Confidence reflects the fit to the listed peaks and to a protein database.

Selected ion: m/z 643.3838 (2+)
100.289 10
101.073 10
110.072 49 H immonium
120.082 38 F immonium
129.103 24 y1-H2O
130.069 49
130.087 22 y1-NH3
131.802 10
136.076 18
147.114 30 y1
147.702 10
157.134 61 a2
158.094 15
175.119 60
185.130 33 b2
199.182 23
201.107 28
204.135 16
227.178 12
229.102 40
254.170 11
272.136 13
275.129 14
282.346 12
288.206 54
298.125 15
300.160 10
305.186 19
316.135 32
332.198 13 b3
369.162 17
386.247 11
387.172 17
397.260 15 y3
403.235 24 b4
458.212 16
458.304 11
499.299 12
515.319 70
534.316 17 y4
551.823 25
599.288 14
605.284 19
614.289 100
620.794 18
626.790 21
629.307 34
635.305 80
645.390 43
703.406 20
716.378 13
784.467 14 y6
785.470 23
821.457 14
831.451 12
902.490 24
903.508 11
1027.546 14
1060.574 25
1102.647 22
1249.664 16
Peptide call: AIFAVHLHHLK
How sure: very high, 99%
Chemical formula: C62H96N18O12 | Monoisotopic mass: 1284.7455 Da | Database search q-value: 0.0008 | Protein match: Mitochondrial inner membrane m-AAA protease component YTA12 (YTA12, P40341) | Measured neutral mass: 1284.753 Da

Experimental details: The origin of the sample is Saccharomyces cerevisiae. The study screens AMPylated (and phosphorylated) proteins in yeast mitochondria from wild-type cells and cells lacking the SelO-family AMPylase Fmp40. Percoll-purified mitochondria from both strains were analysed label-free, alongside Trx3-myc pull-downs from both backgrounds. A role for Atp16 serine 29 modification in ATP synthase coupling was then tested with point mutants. Conditions of this sample: material: mitochondria; genotype: fmp40 deletion; method: Orbitrap Exploris 480, DDA positive mode. The proteins had been digested by trypsin. Ions fragmented via HCD.